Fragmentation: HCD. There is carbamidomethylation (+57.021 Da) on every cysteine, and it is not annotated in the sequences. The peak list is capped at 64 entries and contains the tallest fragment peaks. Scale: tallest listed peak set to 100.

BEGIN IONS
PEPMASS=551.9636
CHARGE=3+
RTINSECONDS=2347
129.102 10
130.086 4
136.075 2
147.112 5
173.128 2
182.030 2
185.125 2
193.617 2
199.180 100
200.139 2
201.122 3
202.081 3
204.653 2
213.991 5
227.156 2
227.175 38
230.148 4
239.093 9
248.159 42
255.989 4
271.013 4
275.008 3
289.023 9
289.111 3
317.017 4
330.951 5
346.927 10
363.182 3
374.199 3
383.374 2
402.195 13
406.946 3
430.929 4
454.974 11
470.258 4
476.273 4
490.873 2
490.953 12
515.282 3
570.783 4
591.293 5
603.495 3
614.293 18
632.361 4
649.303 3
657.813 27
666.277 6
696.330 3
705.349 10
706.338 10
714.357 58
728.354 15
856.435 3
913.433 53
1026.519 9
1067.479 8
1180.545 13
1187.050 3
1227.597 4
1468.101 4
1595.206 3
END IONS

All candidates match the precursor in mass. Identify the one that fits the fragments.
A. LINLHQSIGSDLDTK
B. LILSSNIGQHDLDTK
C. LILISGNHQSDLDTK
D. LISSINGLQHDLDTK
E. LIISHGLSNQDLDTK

Pick B, LILSSNIGQHDLDTK.

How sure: confident, 99%
Explained peaks:
y1-H2O 129.10
y1-NH3 130.09
y1 147.11
int LS-CO 173.13
a2 199.18
int LS 201.12
int SN 202.08
b2 227.18
y2-H2O 230.15
y2 248.16
int SSN 289.11
y3 363.18
int LSSN 402.20
y4 476.27
y10++ 570.78
y5 591.29
y11++ 614.29
y12-NH3++ 649.30
y12++ 657.81
y13-H2O++ 705.35
y13++ 714.36
y6 728.35
y8 913.43
y9 1026.52
y11 1227.60